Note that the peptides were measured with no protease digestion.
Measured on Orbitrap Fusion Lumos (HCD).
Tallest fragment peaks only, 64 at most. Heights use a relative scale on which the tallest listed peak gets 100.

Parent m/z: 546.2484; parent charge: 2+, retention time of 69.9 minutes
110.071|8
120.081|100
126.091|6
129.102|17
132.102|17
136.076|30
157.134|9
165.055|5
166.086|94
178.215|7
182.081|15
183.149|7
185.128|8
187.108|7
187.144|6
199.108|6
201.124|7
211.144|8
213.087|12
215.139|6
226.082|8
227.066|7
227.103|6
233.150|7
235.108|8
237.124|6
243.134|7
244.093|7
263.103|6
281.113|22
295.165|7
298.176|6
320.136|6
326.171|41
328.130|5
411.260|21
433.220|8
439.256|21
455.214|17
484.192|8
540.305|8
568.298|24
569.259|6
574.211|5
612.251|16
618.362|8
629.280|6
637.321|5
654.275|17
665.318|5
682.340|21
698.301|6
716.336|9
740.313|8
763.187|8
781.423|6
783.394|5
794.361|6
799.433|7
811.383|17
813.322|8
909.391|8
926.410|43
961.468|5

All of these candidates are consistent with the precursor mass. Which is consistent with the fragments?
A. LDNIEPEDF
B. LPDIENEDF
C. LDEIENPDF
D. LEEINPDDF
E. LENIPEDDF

Option B: LPDIENEDF. Matching b and y ions: 5 for A, 9 for B, 4 for C, 5 for D and 5 for E.

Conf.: 0.98
Assignments: 166.09 is y1, 281.11 is y2, 211.14 is b2, 326.17 is b3, 439.26 is b4, 568.30 is b5, 682.34 is b6, 811.38 is b7, 926.41 is b8, 263.10 is y2-H2O, 665.32 is b6-NH3, 794.36 is b7-NH3, 909.39 is b8-NH3, 183.15 is a2, 298.18 is a3, 411.26 is a4, 540.31 is a5, 783.39 is a7, 213.09 is int. PD, 215.14 is int. IE-CO, 226.08 is int. EN-H2O, 243.13 is int. IE, 244.09 is int. EN, 455.21 is int. PDIE, 569.26 is int. PDIEN, 698.30 is int. PDIENE, 120.08 is Imm-F